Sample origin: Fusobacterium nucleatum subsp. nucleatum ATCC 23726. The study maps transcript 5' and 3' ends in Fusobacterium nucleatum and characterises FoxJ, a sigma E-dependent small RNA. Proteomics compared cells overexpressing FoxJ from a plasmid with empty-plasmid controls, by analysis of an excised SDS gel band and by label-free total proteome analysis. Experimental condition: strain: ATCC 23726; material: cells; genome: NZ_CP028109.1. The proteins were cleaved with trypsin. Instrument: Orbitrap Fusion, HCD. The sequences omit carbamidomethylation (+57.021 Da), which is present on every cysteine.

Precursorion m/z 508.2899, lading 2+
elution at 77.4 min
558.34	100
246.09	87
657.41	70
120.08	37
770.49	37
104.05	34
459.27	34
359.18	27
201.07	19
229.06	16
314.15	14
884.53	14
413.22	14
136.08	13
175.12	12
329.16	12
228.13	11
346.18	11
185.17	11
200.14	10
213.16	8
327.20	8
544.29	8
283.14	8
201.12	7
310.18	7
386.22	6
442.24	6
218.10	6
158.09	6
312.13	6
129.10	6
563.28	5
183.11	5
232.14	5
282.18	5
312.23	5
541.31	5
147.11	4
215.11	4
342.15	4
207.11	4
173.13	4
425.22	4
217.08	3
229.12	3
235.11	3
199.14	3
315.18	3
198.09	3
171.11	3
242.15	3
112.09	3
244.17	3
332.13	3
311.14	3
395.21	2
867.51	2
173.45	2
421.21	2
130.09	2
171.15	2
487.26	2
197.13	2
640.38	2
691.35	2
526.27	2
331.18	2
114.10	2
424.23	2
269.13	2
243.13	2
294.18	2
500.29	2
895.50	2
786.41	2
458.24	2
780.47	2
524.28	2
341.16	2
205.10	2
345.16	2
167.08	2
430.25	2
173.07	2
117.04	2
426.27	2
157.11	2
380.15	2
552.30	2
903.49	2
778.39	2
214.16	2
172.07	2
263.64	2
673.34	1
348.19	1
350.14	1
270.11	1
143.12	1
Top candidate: MNLVVLNGR
Match confidence: likely
Competing matches: MNIVVLNGR, unlikely
The I/L forms fit the peaks equally well.
Neutral mass: 1014.565 Da
Interpreted peaks (best match): 104.05 M immonium, 112.09 R-NH3 immonium, 157.11 y_1-H2O, 158.09 y_1-NH3, 171.15 int. VV-CO, 172.07 int. NG, 175.12 y_1, 185.17 int. LV-CO, 199.14 int. VV, 200.14 int. NL-CO, 213.16 int. LV, 215.11 y_2-NH3, 218.10 a_2, 228.13 int. NL, 229.06 b_2-NH3, 232.14 y_2, 246.09 b_2, 312.23 int. LVV, 327.20 int. NLV, 329.16 y_3-NH3, 331.18 a_3, 341.16 b_3-H2O, 342.15 b_3-NH3, 346.18 y_3, 359.18 b_3, 426.27 int. NLVV, 430.25 a_4, 442.24 y_4-NH3, 458.24 b_4, 459.27 y_4, 541.31 y_5-NH3, 558.34 y_5, 640.38 y_6-NH3, 657.41 y_6, 770.49 y_7, 867.51 y_8-NH3, 884.53 y_8